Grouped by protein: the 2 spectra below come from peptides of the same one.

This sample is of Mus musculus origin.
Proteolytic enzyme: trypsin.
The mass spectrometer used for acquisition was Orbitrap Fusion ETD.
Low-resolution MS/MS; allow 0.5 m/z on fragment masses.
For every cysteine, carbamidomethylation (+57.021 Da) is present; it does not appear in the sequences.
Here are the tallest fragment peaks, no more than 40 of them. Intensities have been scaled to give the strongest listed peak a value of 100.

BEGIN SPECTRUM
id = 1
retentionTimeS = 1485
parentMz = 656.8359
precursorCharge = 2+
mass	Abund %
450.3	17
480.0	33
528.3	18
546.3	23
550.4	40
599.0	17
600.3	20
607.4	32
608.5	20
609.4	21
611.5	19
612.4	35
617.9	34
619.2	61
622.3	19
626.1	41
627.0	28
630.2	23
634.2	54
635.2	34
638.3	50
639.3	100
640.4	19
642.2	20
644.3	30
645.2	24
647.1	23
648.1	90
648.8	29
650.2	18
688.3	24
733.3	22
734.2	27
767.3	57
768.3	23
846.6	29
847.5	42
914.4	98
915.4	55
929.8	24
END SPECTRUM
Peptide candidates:
  VNGKFSTEFQR: confident, 99%
Annotation: 450.3 = y3, 528.3 = b5-H2O, 546.3 = b5, 550.4 = y9++, 607.4 = y10++, 648.1 = precursor-H2O++, 734.2 = b7, 767.3 = y6, 768.3 = y6 isotope, 914.4 = y7, 915.4 = y7 isotope

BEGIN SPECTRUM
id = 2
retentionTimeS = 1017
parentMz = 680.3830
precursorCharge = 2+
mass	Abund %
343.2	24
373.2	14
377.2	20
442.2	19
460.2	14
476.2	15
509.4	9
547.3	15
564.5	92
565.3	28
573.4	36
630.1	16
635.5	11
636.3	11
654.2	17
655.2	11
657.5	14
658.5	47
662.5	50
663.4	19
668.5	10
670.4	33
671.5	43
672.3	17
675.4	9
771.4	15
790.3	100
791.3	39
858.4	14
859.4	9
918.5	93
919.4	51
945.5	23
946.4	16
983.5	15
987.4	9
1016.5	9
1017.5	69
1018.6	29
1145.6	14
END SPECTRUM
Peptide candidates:
  TLQVKDQAVTTR: confident, 99%
Annotation: 343.2 = b3, 377.2 = y3, 442.2 = b4, 460.2 = y8++, 476.2 = y4, 509.4 = y9++, 547.3 = y5, 573.4 = y10++, 630.1 = y11++, 671.5 = precursor-H2O++, 675.4 = y6, 790.3 = y7, 791.3 = y7 isotope, 918.5 = y8, 919.4 = y8 isotope, 983.5 = b9, 1017.5 = y9, 1018.6 = y9 isotope, 1145.6 = y10

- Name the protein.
  Macrophage-expressed gene 1 protein (Mpeg1, A1L314).

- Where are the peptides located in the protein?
  VNGKFSTEFQR (125-135), TLQVKDQAVTTR (138-149).

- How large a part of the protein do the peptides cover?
  Residues covered: 23; residues in the protein: 713; coverage: 3%.